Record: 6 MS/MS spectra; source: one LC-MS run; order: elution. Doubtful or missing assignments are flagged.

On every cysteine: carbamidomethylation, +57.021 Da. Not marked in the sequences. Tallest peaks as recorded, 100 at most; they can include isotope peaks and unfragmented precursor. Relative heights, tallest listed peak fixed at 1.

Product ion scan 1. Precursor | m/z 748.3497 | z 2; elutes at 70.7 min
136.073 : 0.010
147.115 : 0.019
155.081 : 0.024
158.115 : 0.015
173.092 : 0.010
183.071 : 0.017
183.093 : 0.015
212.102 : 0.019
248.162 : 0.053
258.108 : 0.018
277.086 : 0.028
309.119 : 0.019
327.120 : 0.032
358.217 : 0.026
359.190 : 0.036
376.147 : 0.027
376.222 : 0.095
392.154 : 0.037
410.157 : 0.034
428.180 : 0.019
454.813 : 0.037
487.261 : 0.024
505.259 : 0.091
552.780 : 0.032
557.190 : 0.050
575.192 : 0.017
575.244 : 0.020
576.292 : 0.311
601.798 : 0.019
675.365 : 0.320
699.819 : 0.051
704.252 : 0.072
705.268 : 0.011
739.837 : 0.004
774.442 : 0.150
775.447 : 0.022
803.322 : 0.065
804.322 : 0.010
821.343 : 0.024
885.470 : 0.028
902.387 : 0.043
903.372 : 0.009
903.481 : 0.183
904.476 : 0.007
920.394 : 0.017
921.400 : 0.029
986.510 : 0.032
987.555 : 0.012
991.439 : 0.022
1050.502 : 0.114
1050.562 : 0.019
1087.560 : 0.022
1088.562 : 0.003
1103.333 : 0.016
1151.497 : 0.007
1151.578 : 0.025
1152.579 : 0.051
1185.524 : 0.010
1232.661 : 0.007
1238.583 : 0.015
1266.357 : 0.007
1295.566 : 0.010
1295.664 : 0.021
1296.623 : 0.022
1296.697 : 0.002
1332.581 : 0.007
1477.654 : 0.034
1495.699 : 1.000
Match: EAGSTM(+15.99)EVVAEQTK, 99%
Neutral mass: 1494.685 Da
Fragment assignments: 147.115 (y1), 248.162 (y2), 376.222 (y3), 505.259 (y4), 576.292 (y5), 675.365 (y6), 774.442 (y7), 903.481 (y8), 1050.502 (y9), 1151.578 (y10), 1238.583 (y11), 258.108 (b3), 821.343 (b8), 920.394 (b9), 991.439 (b10), 359.190 (y3-NH3), 885.470 (y8-H2O), 986.510 (y9-CH4SO), 1087.560 (y10-CH4SO), 428.180 (b5-H2O), 704.252 (b7-H2O), 803.322 (b8-H2O), 902.387 (b9-H2O), 1332.581 (b13-NH3), 173.092 (a2), 739.837 (prec-NH3++), 1495.699 (prec), 277.086 (int M(+15.99)E), 775.447 (y7 13C), 804.322 (b8-H2O 13C), 1088.562 (y10-CH4SO 13C)

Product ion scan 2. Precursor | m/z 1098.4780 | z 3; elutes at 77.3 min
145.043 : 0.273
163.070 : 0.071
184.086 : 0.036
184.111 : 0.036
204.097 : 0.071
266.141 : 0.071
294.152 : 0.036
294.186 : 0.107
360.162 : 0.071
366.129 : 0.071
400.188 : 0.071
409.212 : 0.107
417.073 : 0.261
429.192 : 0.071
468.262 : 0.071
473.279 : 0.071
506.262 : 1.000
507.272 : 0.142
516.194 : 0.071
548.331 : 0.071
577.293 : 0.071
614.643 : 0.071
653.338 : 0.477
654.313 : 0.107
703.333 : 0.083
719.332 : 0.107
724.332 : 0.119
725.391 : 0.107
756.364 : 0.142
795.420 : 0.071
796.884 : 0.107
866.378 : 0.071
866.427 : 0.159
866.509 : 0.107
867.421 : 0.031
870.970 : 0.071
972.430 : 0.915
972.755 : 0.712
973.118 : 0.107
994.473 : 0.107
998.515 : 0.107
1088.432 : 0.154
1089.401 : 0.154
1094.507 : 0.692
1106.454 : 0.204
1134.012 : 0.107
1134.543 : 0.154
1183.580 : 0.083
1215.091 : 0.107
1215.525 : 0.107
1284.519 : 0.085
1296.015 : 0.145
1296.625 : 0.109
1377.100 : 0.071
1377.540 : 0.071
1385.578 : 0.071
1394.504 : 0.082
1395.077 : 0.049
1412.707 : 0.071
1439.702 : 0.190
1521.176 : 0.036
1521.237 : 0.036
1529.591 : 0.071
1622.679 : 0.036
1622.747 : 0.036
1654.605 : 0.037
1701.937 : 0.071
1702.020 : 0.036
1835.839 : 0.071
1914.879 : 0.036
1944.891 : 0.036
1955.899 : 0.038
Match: SSTEEANNSWPSSPVAASQTS(+79.97)TQAAAFPDFK, 20%; SSTEEANNSWPSSPVAASQTST(+79.97)QAAAFPDFK, 15%; SSTEEANNSWPSSPVAASQT(+79.97)STQAAAFPDFK, 10%; SSTEEANNSWPSSPVAAS(+79.97)QTSTQAAAFPDFK, 5%; none of these, 50%
The peaks do not settle the modification site.
Neutral mass: 3292.412 Da
Fragment assignments for the leading candidate: 294.186 (y2), 409.212 (y3), 506.262 (y4), 653.338 (y5), 795.420 (y7), 866.427 (y8), 1094.507 (y21++), 1106.454 (b10), 1377.540 (b13), 516.194 (b5-H2O), 1088.432 (b10-H2O), 1089.401 (b10-NH3)

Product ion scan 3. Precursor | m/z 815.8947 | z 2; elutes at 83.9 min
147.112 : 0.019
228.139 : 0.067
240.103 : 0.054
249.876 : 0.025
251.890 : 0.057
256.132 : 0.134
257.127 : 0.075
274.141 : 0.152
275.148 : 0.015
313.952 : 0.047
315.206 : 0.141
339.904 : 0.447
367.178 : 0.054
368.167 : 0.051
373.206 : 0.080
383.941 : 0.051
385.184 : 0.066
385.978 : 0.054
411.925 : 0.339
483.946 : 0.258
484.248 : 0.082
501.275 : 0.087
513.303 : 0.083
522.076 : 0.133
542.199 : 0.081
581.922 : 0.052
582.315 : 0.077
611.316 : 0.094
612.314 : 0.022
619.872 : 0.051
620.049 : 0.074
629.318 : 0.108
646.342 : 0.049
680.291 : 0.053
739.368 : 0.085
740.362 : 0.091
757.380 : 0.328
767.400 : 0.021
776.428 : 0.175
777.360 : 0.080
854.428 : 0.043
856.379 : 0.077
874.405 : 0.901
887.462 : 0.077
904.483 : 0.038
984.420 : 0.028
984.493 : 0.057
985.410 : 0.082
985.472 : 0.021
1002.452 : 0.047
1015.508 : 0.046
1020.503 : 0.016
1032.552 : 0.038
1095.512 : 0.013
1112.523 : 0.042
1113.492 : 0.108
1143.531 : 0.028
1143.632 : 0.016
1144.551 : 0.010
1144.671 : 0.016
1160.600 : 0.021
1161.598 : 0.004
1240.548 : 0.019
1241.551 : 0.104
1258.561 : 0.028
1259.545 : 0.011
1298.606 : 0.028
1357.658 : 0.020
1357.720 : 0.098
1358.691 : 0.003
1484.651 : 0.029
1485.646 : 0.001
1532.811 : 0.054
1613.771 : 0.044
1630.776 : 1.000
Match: SSVVQQQPPS(+79.97)PTPAK, 95%
Neutral mass: 1629.775 Da
Fragment assignments: 147.112 (y1), 315.206 (y3), 513.303 (y5), 680.291 (y6), 777.360 (y7), 874.405 (y8), 1002.452 (y9), 1258.561 (y11), 1357.658 (y12), 274.141 (b3), 373.206 (b4), 501.275 (b5), 629.318 (b6), 757.380 (b7), 854.428 (b8), 1484.651 (b14), 582.315 (y6-H3PO4), 776.428 (y8-H3PO4), 856.379 (y8-H2O), 904.483 (y9-H3PO4), 1032.552 (y10-H3PO4), 1112.523 (y10-H2O), 1113.492 (y10-NH3), 1160.600 (y11-H3PO4), 1240.548 (y11-H2O), 1241.551 (y11-NH3), 256.132 (b3-H2O), 484.248 (b5-NH3), 611.316 (b6-H2O), 739.368 (b7-H2O), 740.362 (b7-NH3), 1020.503 (b10-H3PO4), 1630.776 (prec), 385.184 (int QQQ), 1161.598 (y11-H3PO4 13C), 1485.646 (b14 13C)

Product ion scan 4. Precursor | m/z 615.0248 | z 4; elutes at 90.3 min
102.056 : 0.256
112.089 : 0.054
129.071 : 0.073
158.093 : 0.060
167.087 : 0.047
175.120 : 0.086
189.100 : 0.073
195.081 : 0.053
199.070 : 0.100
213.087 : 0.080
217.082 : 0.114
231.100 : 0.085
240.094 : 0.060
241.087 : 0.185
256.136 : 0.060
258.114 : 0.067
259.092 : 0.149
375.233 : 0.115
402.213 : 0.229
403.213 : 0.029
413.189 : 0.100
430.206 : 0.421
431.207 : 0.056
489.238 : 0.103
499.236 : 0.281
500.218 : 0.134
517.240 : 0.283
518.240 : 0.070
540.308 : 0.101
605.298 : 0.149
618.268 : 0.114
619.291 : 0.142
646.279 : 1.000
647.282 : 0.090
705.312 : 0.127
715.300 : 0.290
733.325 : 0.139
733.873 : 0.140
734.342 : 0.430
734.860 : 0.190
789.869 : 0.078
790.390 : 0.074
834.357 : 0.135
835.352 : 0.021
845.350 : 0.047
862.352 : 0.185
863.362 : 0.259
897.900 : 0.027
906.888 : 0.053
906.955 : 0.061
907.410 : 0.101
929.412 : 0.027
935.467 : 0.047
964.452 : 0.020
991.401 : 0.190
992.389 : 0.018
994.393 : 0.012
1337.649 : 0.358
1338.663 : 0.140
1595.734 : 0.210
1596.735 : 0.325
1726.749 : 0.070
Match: RGSESESEEEEEQQRYETVR, 90%
Neutral mass: 2456.070 Da
Fragment assignments: 175.120 (y1), 375.233 (y3), 1337.649 (y10), 1595.734 (y12), 430.206 (b4), 517.240 (b5), 646.279 (b6), 733.325 (b7), 862.352 (b8), 991.401 (b9), 158.093 (y1-NH3), 789.869 (y12-NH3++), 897.900 (y14-NH3++), 499.236 (b5-H2O), 500.218 (b5-NH3), 715.300 (b7-H2O), 402.213 (a4), 834.357 (a8), 199.070 (int SE-H2O), 213.087 (int ET-H2O), 217.082 (int SE), 231.100 (int ET), 259.092 (int EE), 102.056 (E immonium), 112.089 (R-NH3 immonium), 403.213 (a4 13C), 431.207 (b4 13C), 518.240 (b5 13C), 647.282 (b6 13C), 1338.663 (y10 13C), 1596.735 (y12 13C)

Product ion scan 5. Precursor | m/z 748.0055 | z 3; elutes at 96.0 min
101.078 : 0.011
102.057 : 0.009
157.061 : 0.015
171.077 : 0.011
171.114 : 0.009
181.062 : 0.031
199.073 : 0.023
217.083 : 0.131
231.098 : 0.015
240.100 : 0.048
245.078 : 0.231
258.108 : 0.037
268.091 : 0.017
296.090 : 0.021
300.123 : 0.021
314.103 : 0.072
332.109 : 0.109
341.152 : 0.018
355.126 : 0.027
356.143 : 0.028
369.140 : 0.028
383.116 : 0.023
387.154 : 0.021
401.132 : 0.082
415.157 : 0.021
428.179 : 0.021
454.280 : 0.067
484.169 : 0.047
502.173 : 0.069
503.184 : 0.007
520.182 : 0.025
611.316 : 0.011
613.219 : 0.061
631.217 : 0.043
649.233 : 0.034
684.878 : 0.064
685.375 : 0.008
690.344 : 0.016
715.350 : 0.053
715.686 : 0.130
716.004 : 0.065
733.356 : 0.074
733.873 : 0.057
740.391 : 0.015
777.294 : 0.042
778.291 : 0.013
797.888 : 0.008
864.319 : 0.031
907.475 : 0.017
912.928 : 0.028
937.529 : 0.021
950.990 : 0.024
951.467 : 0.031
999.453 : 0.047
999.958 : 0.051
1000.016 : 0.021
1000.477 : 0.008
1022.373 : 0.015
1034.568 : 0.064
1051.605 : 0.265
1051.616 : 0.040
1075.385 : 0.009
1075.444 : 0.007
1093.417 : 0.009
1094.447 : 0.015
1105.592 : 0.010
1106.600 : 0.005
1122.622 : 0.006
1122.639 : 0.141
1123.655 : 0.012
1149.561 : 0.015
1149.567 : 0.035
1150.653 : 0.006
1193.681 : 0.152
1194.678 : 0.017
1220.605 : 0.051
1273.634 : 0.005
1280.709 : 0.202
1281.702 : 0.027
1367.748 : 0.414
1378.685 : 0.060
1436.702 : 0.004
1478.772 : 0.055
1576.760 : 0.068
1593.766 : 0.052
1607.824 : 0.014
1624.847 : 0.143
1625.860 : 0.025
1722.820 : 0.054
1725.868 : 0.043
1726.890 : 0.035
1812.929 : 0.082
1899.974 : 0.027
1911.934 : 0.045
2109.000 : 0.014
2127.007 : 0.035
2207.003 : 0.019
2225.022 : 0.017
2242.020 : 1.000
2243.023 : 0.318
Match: DESSTEQSSAAPTGSVRPLS(+79.97)R, 90%; DESSTEQSSAAPTGS(+79.97)VRPLSR, 5%
The peaks do not settle the modification site.
Neutral mass: 2240.995 Da
Fragment assignments for the leading candidate: 951.467 (y8), 1149.567 (y10), 1220.605 (y11), 1378.685 (y13), 733.356 (y14++), 1593.766 (y15), 1722.820 (y16), 999.453 (y19++), 2127.007 (y20), 245.078 (b2), 332.109 (b3), 520.182 (b5), 649.233 (b6), 777.294 (b7), 864.319 (b8), 1022.373 (b10), 1093.417 (b11), 454.280 (y4-H3PO4), 690.344 (y5-H2O), 1051.605 (y10-H3PO4), 1122.639 (y11-H3PO4), 1193.681 (y12-H3PO4), 1273.634 (y12-H2O), 1280.709 (y13-H3PO4), 1367.748 (y14-H3PO4), 1576.760 (y15-NH3), 1624.847 (y16-H3PO4), 1725.868 (y17-H3PO4), 1812.929 (y18-H3PO4), 1899.974 (y19-H3PO4), 2109.000 (y20-H2O), 314.103 (b3-H2O), 401.132 (b4-H2O), 502.173 (b5-H2O), 631.217 (b6-H2O), 217.083 (a2), 715.350 (prec-H3PO4+++), 231.098 (int TE), 258.108 (int EQ), 715.686 (prec-H3PO4+++ 13C), 778.291 (b7 13C), 999.958 (y19++ 13C), 1194.678 (y12-H3PO4 13C), 1281.702 (y13-H3PO4 13C), 1625.860 (y16-H3PO4 13C)

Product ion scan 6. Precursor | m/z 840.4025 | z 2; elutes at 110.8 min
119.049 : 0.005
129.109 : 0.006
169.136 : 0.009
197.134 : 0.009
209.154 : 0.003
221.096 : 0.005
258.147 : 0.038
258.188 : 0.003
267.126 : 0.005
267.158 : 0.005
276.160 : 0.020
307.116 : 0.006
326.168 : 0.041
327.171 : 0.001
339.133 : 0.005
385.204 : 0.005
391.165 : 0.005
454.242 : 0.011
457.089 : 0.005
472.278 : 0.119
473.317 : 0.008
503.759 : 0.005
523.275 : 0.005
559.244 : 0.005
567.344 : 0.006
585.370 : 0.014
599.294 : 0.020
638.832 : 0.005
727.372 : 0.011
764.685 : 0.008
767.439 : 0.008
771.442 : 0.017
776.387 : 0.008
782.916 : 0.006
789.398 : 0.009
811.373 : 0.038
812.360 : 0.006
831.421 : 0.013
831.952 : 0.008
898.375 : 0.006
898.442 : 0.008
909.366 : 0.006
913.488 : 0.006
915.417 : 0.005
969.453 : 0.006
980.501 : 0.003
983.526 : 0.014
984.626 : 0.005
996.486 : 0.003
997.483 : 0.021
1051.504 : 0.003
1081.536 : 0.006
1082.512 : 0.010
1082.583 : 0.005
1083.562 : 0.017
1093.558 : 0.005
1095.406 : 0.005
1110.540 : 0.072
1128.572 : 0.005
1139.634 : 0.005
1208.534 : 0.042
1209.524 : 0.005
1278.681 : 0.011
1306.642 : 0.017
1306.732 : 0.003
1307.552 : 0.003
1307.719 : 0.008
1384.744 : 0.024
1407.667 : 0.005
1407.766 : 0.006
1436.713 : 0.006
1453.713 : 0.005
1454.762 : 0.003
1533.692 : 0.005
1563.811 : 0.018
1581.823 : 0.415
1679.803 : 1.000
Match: AGS(+79.97)GSTRPDSVLPVEK, 80%; AGSGS(+79.97)TRPDSVLPVEK, 5%; none of these, 15%
The peaks do not settle the modification site.
Neutral mass: 1678.790 Da
Fragment assignments for the leading candidate: 276.160 (y2), 472.278 (y4), 585.370 (y5), 983.526 (y9), 1139.634 (y10), 1384.744 (y13), 776.387 (y14++), 909.366 (b9), 1208.534 (b12), 1533.692 (b15), 258.147 (y2-H2O), 567.344 (y5-H2O), 727.372 (y14-H3PO4++), 599.294 (b7-H3PO4), 811.373 (b9-H3PO4), 997.483 (b11-H3PO4), 1110.540 (b12-H3PO4), 1679.803 (prec)

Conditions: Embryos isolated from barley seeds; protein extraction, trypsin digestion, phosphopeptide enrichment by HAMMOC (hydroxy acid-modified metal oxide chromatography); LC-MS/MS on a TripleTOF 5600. Sample details: organism: Hordeum vulgare; material: seed embryo; extract: phosphopeptide enrichment (HAMMOC). The digestion used trypsin. These spectra were measured on TripleTOF 5600.